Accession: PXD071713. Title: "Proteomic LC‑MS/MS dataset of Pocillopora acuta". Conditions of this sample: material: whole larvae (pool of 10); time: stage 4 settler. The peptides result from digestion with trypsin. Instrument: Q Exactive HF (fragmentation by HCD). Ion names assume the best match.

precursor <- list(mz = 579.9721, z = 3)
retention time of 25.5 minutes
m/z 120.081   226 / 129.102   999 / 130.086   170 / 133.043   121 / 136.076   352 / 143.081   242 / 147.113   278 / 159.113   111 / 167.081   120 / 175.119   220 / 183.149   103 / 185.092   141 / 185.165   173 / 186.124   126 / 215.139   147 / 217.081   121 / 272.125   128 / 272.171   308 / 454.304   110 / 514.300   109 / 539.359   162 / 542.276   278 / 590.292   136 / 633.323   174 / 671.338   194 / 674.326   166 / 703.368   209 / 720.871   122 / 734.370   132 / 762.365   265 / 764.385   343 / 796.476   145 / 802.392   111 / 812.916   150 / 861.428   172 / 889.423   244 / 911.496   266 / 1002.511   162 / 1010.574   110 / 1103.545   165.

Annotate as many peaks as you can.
[(129.102, "y1-H2O"), (130.086, "y1-NH3"), (147.113, "y1"), (183.149, "a2"), (454.304, "y4"), (542.276, "y15^3"), (671.338, "y12^2"), (720.871, "y13^2"), (764.385, "y14^2"), (796.476, "y7"), (812.916, "y15^2"), (911.496, "y8"), (1010.574, "y9")]

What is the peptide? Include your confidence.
{"LPSVDSEVDEGRPPIK": "confident, 99%"}
Probable second peptide in the scan: AAEIGGHTLSGAC(cam)LEPR, charge 3, m/z 580.29; its peaks: b2 143.081, y1 175.119, b3 272.125, y2 272.171, y4 514.300, y5 674.326, y7 802.392, y8 889.423, y9 1002.511